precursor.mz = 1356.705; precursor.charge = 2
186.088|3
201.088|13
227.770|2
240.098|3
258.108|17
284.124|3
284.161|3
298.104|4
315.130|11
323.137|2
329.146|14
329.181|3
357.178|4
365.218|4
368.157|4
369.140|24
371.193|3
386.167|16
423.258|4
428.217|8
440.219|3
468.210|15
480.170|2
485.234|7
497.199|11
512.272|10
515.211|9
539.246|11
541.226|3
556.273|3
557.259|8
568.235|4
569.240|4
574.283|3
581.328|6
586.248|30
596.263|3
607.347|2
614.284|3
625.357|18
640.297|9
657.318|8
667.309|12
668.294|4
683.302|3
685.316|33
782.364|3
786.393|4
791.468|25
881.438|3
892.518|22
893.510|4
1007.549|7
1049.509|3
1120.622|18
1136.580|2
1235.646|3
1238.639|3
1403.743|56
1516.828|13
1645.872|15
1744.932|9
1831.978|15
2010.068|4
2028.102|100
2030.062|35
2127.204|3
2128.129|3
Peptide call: AEQGEAVPVSVELPADLDTPLSAYLK
Conf.: 99%
PTMs: none
Calculated monoisotopic mass: 2711.3905 Da
Source protein: Anthranilate synthase, component I (MXAN_6072, Q1CZG6)
Position in protein: 14-39
Species: Myxococcus xanthus
Neutral mass: 2711.395 Da
Order not shown by the fragments: A1-E2, P14-A15, P20-L21, S22-A23, Y24-K26
Peaks accounted for: y(3) (423.26), y(5) (581.33), y(7) (791.47), y(8) (892.52), y(9) (1007.55), y(10) (1120.62), y(11) (1235.65), y(13) (1403.74), y(14) (1516.83), y(15) (1645.87), y(16) (1744.93), y(17) (1831.98), y(19) (2028.10), b(2) (201.09), b(3) (329.15), b(4) (386.17), b(5) (515.21), b(6) (586.25), b(7) (685.32), b(8) (782.36), b(9) (881.44), y(19)-H2O (2010.07), b(4)-H2O (368.16), b(4)-NH3 (369.14), b(5)-H2O (497.20), b(6)-H2O (568.24), b(7)-H2O (667.31), b(7)-NH3 (668.29), a(7) (657.32), int. QG (186.09), int. EQ-H2O (240.10), int. EQ (258.11), int. PAD (284.12), int. PVS (284.16), int. EQG (315.13), int. GEAV (357.18), int. PVSVE (512.27), int. PVSVEL (625.36)

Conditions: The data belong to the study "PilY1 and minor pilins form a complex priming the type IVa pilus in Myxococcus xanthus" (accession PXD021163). The sample analysed here came from Myxococcus xanthus DK 1622. The proteins were cleaved with trypsin. Spectra were acquired on Q Exactive.